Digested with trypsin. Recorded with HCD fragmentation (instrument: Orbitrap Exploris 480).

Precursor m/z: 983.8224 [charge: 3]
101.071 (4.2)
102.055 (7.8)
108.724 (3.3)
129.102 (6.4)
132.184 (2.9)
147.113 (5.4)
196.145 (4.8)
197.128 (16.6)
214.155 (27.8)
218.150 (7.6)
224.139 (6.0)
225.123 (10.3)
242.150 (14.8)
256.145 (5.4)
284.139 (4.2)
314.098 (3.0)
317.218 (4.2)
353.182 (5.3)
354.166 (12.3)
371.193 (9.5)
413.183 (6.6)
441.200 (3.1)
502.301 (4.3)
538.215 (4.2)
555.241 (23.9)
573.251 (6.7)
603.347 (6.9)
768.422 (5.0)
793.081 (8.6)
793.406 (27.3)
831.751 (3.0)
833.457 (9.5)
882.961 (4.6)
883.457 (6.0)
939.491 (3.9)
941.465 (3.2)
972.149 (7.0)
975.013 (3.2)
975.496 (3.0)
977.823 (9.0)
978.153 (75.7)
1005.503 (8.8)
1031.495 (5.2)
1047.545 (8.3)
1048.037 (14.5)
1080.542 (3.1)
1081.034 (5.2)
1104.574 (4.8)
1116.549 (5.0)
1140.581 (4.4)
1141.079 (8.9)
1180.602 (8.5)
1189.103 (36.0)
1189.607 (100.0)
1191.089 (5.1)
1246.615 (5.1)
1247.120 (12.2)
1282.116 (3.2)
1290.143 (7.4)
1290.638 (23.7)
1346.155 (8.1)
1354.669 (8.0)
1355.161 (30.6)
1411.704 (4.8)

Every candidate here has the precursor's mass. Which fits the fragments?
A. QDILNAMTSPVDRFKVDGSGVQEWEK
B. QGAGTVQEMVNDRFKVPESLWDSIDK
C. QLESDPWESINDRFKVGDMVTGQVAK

(C)

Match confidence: 99%
Fragment ions: 101.07 a1, 102.06 immonium E, 129.10 y1-H2O, 147.11 y1, 214.16 a2, 218.15 y2, 224.14 b2-H2O, 225.12 b2-NH3, 242.15 b2, 256.15 PW-CO internal, 284.14 PW internal, 317.22 y3, 353.18 b3-H2O, 354.17 b3-NH3, 371.19 b3, 413.18 PWE internal, 441.20 b4-NH3, 502.30 y5, 555.24 b5-H2O, 573.25 b5, 603.35 y6, 768.42 y14(2+), 833.46 y8, 882.96 y16(2+), 883.46 y16(2+)+i, 939.49 y17(2+), 977.82 precursor-H2O(3+), 978.15 precursor-NH3(3+), 1005.50 y10, 1047.55 y19(2+), 1048.04 y19(2+)+i, 1104.57 y11, 1140.58 y20(2+), 1141.08 y20(2+)+i, 1189.10 y21(2+), 1189.61 y21(2+)+i, 1246.62 y22(2+), 1247.12 y22(2+)+i, 1290.14 y23(2+)